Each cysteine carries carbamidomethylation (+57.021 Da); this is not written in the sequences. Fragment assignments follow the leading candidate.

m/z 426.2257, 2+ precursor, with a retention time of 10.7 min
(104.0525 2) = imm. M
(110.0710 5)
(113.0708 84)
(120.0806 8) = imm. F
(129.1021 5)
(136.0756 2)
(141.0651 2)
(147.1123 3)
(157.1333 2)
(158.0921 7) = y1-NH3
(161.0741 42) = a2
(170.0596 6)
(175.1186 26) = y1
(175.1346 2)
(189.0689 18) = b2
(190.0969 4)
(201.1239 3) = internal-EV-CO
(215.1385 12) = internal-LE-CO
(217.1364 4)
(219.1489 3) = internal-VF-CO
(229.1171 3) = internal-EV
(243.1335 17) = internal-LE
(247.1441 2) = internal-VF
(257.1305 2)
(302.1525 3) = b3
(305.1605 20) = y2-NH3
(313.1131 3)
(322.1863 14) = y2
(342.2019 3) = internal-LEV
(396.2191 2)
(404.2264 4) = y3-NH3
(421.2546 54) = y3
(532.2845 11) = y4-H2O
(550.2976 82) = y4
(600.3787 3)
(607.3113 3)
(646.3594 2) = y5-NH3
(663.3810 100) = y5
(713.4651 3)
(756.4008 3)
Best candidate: GMLEVFR (confident)
Precursor error: -0.3 ppm
Explained intensity: 76%
Cleavages seen: 5 of 6
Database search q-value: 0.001

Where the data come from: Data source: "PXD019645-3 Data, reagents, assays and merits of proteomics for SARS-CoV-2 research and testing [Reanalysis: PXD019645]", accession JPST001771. Conditions of this sample: material: cells. Protease: trypsin. Instrument for these spectra: Orbitrap Fusion Lumos.